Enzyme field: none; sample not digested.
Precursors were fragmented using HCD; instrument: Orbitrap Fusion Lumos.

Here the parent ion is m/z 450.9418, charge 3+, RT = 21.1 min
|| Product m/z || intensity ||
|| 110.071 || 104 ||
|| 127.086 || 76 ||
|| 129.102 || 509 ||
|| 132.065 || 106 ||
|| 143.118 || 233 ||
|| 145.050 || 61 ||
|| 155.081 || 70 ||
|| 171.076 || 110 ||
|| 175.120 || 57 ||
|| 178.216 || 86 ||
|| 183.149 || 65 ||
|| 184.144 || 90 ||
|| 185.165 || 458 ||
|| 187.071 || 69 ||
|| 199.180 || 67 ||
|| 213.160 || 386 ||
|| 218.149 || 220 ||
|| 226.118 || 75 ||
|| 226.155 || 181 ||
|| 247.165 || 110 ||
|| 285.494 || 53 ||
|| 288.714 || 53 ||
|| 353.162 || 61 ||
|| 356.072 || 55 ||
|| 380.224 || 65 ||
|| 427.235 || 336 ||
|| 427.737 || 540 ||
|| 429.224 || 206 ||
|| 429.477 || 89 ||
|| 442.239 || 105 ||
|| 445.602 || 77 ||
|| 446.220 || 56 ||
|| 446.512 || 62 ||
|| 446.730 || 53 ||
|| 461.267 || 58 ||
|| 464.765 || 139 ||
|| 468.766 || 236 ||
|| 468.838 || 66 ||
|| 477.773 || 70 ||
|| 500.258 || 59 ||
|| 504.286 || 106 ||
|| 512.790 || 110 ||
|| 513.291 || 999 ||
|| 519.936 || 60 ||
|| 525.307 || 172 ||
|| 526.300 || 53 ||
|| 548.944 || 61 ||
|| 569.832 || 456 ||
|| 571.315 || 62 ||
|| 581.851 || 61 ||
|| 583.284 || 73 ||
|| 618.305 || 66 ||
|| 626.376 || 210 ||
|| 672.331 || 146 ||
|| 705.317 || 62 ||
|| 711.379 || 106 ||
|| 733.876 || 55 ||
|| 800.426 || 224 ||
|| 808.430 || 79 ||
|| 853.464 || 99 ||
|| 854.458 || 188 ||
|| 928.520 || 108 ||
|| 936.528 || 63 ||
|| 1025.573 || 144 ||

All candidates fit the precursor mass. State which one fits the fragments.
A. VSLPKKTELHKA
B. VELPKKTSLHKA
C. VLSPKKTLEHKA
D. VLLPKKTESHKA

D, that is, VLLPKKTESHKA.

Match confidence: confident
Peaks accounted for: 110.071 (H immonium), 185.165 (a2), 213.160 (b2), 218.149 (y2), 226.155 (internal PK), 380.224 (y10+++), 442.239 (y4), 464.765 (y8++), 504.286 (y9-H2O++), 513.291 (y9++), 569.832 (y10++), 626.376 (y11++), 672.331 (y6), 800.426 (y7), 928.520 (y8), 1025.573 (y9)